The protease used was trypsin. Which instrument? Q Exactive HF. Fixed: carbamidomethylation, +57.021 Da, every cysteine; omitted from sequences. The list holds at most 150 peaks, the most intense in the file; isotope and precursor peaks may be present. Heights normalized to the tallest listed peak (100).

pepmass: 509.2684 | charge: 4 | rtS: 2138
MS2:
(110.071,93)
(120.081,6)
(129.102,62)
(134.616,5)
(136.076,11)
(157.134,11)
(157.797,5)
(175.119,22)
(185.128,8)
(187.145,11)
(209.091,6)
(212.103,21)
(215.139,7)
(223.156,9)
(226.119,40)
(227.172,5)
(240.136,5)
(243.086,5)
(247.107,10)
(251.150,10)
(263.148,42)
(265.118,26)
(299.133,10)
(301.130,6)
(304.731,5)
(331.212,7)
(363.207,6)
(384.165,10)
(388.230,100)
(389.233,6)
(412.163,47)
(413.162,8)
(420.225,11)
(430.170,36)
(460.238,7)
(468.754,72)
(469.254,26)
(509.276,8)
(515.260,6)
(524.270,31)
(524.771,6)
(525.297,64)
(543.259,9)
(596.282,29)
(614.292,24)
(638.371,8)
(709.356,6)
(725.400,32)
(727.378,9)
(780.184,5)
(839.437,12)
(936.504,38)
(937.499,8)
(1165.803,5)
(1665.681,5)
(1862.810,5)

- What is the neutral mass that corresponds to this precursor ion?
  2033.044 Da, which is the difference m/z − 1.00728 multiplied by 4.

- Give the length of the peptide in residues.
  Residue count: 18.

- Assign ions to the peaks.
  175.12 y1, 331.21 y3, 388.23 y4, 525.30 y5, 263.15 y5++, 638.37 y6, 725.40 y7, 363.21 y7++, 839.44 y8, 420.23 y8++, 936.50 y9, 468.75 y9++, 430.17 b3, 543.26 b4, 614.29 b5, 727.38 b6, 460.24 y9-NH3++, 524.27 y10-H2O++, 412.16 b3-H2O, 596.28 b5-H2O, 709.36 b6-H2O, 265.12 a2, 515.26 a4, 157.13 int. LA-CO, 185.13 int. LA, 212.10 int. PN, 223.16 int. HL-CO, 251.15 int. HL, 299.13 int. PNS, 301.13 int. YH, 110.07 imm. H, 136.08 imm. Y, 389.23 y4 M+1, 413.16 b3-H2O M+1, 469.25 y9++ M+1, 524.77 y10-H2O++ M+1, 937.50 y9 M+1

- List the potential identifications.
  {"EYHLAINKEPNSLHGGVR": "99%"}

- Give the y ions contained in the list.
  y1, y3, y4, y5, y6, y7, y8 and y9.

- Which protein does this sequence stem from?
  Galactose mutarotase (GALM, Q96C23), residues 94 to 111.